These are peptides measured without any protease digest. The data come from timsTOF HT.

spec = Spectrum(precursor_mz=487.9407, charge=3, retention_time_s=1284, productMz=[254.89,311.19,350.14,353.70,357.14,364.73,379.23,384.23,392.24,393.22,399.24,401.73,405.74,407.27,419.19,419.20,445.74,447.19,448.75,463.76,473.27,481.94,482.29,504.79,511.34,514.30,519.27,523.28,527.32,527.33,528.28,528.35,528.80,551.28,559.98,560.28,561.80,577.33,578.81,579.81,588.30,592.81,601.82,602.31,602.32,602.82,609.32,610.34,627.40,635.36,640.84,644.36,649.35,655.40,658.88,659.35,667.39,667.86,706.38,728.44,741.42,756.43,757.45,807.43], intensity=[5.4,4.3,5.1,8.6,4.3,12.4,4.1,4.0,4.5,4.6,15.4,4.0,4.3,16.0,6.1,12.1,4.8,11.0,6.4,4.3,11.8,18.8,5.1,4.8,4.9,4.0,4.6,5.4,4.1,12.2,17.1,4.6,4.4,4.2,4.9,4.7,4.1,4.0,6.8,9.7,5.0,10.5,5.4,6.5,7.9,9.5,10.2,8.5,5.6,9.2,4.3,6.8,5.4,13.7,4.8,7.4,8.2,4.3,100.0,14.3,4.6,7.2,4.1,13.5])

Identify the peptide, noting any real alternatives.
{"[Acetyl]-SLRKQTPSDFLK": "99%"}

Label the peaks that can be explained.
y3	407.27
y5	609.32
y6	706.38
y6^2	353.70
y7	807.43
y10^2	610.34
b3	399.24
b4	527.33
b5	655.40
b6	756.43
b9^2	528.28
b10^2	601.82
y9-H2O^2	523.28
b9-H2O^2	519.27
b10-H2O^2	592.81
b11-H2O^2	649.35
a5	627.40
a6	728.44
precursor-H2O^3	481.94
internal-SDF	350.14
internal-PSDF	447.19
b10^2 iso1	602.31
b10^2 iso1	602.32
b10^2 iso2	602.82

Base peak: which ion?
The signal at m/z 706.38 corresponds to y6, namely the last 6 residues (PSDFLK), charge 1+.

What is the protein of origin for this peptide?
U6 snRNA-associated Sm-like protein LSm6 (Lsm6, P62313), residues 2 to 13.

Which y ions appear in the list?
y3, y5, y6, y7 and y10.

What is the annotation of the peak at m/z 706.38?
m/z 706.38: y6, the last 6 residues (PSDFLK), charge 1+.